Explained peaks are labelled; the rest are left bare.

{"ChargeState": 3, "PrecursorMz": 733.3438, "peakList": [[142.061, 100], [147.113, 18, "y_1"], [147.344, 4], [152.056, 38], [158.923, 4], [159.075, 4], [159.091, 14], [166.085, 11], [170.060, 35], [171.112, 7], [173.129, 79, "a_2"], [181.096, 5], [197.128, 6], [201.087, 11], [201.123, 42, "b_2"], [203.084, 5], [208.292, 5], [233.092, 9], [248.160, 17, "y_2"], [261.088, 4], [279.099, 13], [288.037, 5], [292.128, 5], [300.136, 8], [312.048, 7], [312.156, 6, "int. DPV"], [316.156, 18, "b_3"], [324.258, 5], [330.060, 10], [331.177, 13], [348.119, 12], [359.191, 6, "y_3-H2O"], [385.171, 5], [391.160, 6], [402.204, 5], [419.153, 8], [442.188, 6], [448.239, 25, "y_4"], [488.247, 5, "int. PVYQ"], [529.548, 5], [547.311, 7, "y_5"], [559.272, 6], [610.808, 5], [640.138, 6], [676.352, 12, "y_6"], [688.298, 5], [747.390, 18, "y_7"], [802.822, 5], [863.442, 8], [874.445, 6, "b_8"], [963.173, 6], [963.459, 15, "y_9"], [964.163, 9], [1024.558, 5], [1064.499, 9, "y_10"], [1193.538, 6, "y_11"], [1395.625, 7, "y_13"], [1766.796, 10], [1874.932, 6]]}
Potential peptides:
1. SIDPVYQAMETSEAEVAETK (99%)
PTMs: none | Monoisotopic mass: 2197.0096 Da | Mass error: -0.0 ppm | Backbone bonds with an ion: 13 of 19 | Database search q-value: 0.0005 | Order not fixed by the main ion series: S1-I2, P4-Q7, S12-E13, A17-E18

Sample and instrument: Origin (species): Caenorhabditis elegans. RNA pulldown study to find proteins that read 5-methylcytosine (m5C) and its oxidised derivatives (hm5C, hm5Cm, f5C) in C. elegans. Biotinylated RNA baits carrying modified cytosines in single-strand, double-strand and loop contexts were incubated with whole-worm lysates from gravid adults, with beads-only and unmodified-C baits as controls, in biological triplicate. Sample details: material: whole worm lysate, RNA bait pulldown; time: gravid adult; medium: NGM plates with E. coli HB101. The proteins underwent trypsin digestion. The instrument was Q Exactive. The software merged each recognised isotope cluster into one peak at charge 1.